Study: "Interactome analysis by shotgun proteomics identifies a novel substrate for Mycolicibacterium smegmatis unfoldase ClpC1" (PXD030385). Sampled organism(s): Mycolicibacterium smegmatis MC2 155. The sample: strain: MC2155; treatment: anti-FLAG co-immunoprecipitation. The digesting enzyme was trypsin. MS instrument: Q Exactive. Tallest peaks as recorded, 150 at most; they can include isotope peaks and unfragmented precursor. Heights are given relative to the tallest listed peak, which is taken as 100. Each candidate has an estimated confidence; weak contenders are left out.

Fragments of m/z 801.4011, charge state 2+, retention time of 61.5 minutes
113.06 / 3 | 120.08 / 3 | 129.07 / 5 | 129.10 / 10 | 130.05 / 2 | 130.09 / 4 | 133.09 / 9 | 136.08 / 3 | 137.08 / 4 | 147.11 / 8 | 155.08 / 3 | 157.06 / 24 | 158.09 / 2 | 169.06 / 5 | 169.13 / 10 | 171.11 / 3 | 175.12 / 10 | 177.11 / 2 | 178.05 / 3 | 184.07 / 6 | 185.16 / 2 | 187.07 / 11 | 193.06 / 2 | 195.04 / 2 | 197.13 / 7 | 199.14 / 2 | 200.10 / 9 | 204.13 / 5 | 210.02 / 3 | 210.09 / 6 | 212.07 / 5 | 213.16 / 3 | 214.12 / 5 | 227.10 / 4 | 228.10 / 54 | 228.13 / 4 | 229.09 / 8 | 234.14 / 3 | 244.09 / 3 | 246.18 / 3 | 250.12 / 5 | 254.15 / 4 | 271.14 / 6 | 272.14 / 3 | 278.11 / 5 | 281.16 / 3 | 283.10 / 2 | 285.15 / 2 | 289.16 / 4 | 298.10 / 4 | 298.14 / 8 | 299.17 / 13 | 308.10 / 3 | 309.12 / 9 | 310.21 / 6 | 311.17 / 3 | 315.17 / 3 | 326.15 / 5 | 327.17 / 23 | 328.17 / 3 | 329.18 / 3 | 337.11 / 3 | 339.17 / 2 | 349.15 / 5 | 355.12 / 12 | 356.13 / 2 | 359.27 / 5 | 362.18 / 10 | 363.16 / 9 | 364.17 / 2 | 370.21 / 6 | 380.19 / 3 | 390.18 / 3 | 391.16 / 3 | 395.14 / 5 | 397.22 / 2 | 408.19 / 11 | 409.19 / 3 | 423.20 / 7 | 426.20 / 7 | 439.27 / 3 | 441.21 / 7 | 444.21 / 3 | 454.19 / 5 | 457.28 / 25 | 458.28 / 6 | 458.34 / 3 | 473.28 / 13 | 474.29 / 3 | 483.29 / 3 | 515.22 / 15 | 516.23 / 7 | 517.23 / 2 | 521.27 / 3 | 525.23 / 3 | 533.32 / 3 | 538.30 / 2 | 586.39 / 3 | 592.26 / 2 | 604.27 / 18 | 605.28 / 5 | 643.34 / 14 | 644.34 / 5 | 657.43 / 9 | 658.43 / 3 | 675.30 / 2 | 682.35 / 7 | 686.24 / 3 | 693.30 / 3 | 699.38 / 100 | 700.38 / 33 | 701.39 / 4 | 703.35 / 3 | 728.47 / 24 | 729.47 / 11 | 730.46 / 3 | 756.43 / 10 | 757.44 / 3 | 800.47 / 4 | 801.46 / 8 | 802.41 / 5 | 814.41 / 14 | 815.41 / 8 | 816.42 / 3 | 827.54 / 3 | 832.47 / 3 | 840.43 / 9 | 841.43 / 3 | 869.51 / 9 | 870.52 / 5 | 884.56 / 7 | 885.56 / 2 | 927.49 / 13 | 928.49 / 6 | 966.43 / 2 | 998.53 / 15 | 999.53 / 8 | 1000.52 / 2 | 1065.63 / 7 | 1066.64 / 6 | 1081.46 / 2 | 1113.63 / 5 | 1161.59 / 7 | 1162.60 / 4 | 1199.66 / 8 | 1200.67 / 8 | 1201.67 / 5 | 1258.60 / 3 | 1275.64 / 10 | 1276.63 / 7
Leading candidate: [Formyl]-QAVNYAIDPEALNR
Estimated confidence: 0.90
Modifications: formylation on the N-terminus
Calculated monoisotopic mass: 1600.7845 Da
Intensity explained: 46%
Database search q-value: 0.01
Species: Mycolicibacterium smegmatis
Peak identities:
129.07: a1
136.08: immonium Y
157.06: b1
158.09: y1-NH3
171.11: internal AV
175.12: y1
200.10: a2
210.09: b2-H2O
214.12: internal VN
227.10: internal PE
228.10: b2
250.12: internal NY-CO
272.14: y2-NH3
278.11: internal NY
285.15: internal AVN
289.16: y2
298.14: internal PEA
299.17: a3
327.17: b3
328.17: b3+i
423.20: b4-H2O
441.21: b4
473.28: y4
474.29: y4+i
604.27: b5
605.28: b5+i
675.30: b6
682.35: y6-NH3
699.38: y6
700.38: y6+i
701.39: y6+2i
814.41: y7
815.41: y7+i
927.49: y8
928.49: y8+i
998.53: y9
999.53: y9+i
1161.59: y10
1162.60: y10+i
1258.60: y11-NH3
1275.64: y11
1276.63: y11+i